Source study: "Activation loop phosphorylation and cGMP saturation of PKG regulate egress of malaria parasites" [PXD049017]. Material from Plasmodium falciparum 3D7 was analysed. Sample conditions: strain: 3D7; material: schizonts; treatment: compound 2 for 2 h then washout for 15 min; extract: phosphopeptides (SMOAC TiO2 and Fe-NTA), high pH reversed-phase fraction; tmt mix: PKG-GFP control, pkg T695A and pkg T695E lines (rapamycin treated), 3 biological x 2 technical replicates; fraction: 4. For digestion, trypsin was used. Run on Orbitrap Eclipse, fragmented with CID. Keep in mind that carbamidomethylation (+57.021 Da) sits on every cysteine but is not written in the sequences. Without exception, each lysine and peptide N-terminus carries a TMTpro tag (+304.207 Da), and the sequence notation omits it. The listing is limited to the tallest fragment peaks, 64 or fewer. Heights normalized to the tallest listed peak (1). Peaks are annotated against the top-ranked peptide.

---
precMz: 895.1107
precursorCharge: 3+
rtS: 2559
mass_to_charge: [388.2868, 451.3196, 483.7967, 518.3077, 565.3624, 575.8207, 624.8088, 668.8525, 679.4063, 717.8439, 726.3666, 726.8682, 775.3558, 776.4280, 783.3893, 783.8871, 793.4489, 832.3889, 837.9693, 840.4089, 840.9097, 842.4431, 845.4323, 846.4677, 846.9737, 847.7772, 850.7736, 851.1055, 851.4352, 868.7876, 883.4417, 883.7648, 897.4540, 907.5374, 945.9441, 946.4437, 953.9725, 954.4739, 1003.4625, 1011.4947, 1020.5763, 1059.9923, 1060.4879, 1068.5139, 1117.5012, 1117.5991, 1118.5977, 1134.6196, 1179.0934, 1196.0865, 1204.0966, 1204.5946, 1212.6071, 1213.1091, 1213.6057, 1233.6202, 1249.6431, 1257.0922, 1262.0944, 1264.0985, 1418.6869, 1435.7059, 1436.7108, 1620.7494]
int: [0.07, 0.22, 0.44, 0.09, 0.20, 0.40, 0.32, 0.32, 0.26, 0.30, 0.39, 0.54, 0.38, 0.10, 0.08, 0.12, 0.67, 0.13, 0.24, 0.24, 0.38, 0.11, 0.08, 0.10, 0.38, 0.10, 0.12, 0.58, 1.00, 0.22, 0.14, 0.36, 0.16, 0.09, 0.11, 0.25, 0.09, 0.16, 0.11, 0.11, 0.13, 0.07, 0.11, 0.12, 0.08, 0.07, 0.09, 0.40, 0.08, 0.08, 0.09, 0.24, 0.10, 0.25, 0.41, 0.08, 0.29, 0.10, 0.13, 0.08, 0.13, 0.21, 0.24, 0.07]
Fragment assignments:
* 451.32 = y1
* 565.36 = y2
* 679.41 = y3
* 793.45 = y4
* 1020.58 = y6
* 1134.62 = y7
* 1249.64 = y8
* 1435.71 = y10
* 483.80 = b3^2+
* 624.81 = b5^2+
* 717.84 = b7^2+
* 775.36 = b8^2+
* 945.94 = b11^2+
* 1059.99 = b13^2+
* 776.43 = y4-17
* 1117.60 = y7-17
* 1418.69 = y10-17
* 518.31 = b4-98^2+
* 575.82 = b5-98^2+
* 668.85 = b7-98^2+
* 726.37 = b8-98^2+
* 783.39 = b9-98^2+
* 840.41 = b10-98^2+
* 953.97 = b12-98^2+
* 726.87 = b8-98^2+ M+1
* 783.89 = b9-98^2+ M+1
* 840.91 = b10-98^2+ M+1
* 954.47 = b12-98^2+ M+1
* 1060.49 = b13^2+ M+1
* 1118.60 = y7-17 M+1
* 1436.71 = y10 M+1
Best hit: KNDS(+79.97)DADDNNINNNK (prob. 0.99)
PTMs: phosphorylation on S4
Chemical formula: C88[13C]21H179N26[15N]6O43P
Monoisotopic mass: 2682.3068 Da
Mass error: +1.3 ppm
Share of listed intensity explained: 55%
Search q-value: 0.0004
Measured neutral mass: 2682.310 Da
Residues the ladder does not order: K1-D3, S4-D5, A6-D7, N10-I11